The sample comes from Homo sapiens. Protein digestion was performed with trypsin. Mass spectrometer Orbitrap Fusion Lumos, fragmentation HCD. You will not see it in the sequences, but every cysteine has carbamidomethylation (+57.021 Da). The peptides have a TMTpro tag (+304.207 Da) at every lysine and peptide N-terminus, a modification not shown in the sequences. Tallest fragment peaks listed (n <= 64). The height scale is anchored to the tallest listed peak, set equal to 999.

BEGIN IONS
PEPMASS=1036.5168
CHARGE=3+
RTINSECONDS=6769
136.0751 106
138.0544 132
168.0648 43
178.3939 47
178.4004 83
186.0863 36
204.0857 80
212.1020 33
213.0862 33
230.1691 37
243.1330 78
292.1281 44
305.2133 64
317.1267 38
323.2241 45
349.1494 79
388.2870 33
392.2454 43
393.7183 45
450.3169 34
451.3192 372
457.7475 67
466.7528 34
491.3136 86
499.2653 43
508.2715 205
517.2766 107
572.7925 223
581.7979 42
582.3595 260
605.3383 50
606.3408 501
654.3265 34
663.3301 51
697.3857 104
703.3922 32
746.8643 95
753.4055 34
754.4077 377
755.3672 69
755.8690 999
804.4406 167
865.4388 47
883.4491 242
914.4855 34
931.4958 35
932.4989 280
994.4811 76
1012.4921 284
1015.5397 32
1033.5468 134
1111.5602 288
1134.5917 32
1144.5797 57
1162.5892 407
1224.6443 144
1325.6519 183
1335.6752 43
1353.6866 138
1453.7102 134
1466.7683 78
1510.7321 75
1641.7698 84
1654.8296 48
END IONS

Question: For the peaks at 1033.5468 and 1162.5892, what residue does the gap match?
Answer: The residue matching the gap of 129.0424 is glutamate (E), residue mass 129.0426.

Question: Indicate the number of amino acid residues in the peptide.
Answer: 22 amino acid residues.

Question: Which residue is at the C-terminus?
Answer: Lysine (K).

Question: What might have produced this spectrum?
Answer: SVDPTQTEYQGMIEIVEEGDMK
Probability correct: 99%
Lower-ranked matches: n/a

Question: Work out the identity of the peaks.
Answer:
- y1, 451.3192
- y2, 582.3595
- y3, 697.3857
- y4, 754.4077
- y5, 883.4491
- y6, 1012.4921
- y7, 1111.5602
- y8, 1224.6443
- y9, 1353.6866
- y10, 1466.7683
- y12, 1654.8296
- b1, 392.2454
- b2, 491.3136
- b3, 606.3408
- b4, 703.3922
- b5, 804.4406
- b6, 932.4989
- b7, 1033.5468
- b8, 1162.5892
- b9, 1325.6519
- b10, 1453.7102
- b11, 1510.7321
- b12, 1641.7698
- y5-H2O, 865.4388
- y6-H2O, 994.4811
- y9-H2O, 1335.6752
- b6-H2O, 914.4855
- b7-H2O, 1015.5397
- b8-H2O, 1144.5797
- a8, 1134.5917
- internal QG, 186.0863
- internal DP, 213.0862
- internal IE, 243.1330
- internal YQ, 292.1281
- internal QGM, 317.1267
- internal YQG, 349.1494
- immonium Y, 136.0751
- intact tag, 305.2133

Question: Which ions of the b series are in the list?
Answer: b1, b2, b3, b4, b5, b6, b7, b8, b9, b10, b11 and b12.

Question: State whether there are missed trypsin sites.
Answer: There are none.

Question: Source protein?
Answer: Cold shock domain-containing protein E1 (CSDE1, O75534), residues 607 to 628.